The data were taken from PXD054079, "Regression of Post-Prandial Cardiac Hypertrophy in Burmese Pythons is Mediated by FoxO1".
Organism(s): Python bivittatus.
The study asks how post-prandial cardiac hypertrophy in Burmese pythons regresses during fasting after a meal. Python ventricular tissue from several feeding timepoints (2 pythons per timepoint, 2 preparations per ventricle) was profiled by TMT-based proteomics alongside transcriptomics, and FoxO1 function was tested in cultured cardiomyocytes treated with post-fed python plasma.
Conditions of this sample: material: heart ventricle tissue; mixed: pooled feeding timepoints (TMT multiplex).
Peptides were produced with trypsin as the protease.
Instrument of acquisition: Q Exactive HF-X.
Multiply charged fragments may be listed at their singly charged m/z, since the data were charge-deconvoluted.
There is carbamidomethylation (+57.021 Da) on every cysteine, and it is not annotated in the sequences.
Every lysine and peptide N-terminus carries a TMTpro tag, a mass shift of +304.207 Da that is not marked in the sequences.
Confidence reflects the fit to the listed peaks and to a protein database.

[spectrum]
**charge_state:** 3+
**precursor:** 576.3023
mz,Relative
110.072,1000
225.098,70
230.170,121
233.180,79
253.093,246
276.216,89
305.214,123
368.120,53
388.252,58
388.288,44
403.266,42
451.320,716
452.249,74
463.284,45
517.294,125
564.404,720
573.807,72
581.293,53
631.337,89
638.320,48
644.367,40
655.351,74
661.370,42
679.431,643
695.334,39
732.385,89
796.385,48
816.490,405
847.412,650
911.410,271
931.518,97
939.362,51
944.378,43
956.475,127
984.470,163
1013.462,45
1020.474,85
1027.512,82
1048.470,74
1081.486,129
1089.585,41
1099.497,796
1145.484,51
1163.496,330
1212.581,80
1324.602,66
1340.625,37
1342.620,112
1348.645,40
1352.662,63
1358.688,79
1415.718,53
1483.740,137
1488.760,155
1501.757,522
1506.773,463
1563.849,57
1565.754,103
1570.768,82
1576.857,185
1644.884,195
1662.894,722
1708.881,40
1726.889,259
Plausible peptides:
1) M[Oxidation]EGGTDHDLK [0.99]
Calculated monoisotopic mass: 1725.8853 Da; Error: -0.1 ppm; Explained intensity: 61%; Bond coverage: 9 of 9; Protein's organism: Python bivittatus; Measured neutral mass: 1725.885 Da; Order not shown by the fragments: none
What each peak is: 110.072 [imm H], 305.214 [tag ion], 368.120 [int DHD], 451.320 [y1], 452.249 [b1], 517.294 [b2-CH4SO], 564.404 [y2], 573.807 [y8++], 581.293 [b2], 631.337 [b4-CH4SO], 638.320 [b3], 679.431 [y3], 695.334 [b4], 732.385 [b5-CH4SO], 796.385 [b5], 816.490 [y4], 847.412 [b6-CH4SO], 911.410 [b6], 931.518 [y5], 984.470 [b7-CH4SO], 1020.474 [a7], 1048.470 [b7], 1089.585 [y7], 1099.497 [b8-CH4SO], 1145.484 [b8-H2O], 1163.496 [b8], 1212.581 [b9-CH4SO], 1726.889 [p]